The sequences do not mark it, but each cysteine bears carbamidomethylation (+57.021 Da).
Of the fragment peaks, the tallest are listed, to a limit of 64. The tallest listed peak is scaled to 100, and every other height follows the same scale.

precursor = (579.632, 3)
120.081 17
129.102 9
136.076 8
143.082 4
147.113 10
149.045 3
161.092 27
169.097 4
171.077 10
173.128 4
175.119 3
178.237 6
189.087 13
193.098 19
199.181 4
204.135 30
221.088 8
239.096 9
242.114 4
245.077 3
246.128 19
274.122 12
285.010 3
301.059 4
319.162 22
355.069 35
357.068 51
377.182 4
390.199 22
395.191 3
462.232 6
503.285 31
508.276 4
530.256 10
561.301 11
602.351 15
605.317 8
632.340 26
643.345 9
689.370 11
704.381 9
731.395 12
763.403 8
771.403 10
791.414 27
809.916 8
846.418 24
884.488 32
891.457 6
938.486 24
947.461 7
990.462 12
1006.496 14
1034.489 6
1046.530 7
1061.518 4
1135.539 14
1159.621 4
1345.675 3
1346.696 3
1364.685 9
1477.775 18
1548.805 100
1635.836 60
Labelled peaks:
- 147.113: y1 +K
- 204.135: y2 +G
- 319.162: y3 +D
- 390.199: y4 +A
- 503.285: y5 +L
- 602.351: y6 +V
- 731.395: y7 +E
- 846.418: y8 +D
- 1364.685: y12
- 1477.775: y13 +I
- 1548.805: y14 +A
- 1635.836: y15 +S
- 189.087: b2 +TS
- 763.403: b7
- 1006.496: b9 +QD
- 1135.539: b10 +E
- 129.102: y1-H2O
- 809.916: y15-NH3^2+
- 171.077: b2-H2O
- 242.114: b3-H2O
- 161.092: a2
- 245.077: int(DE)
- 120.081: imm F
Leading candidate: TSAIRSFQDEVLADGK
P(correct): 99%
Other candidates: -
Mods: none
Monoisotopic mass: 1735.8741 Da
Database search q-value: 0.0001
Protein: Plastin-3 (LOC113498282, A0A7E5W093)
Position in protein: 539-554
Observed mass: 1735.874 Da

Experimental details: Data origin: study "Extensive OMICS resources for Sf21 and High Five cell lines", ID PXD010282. Species listed for the study: Spodoptera frugiperda and Trichoplusia ni. Conditions of this sample: strain: High Five; material: cells; extract: tryptic peptides, high pH reversed-phase prefractionated; method: MaxQuant Andromeda peak list, HCD FTMS. Cleaved with trypsin. Where isotope peaks gave a fragment's charge, it was converted to its singly charged m/z.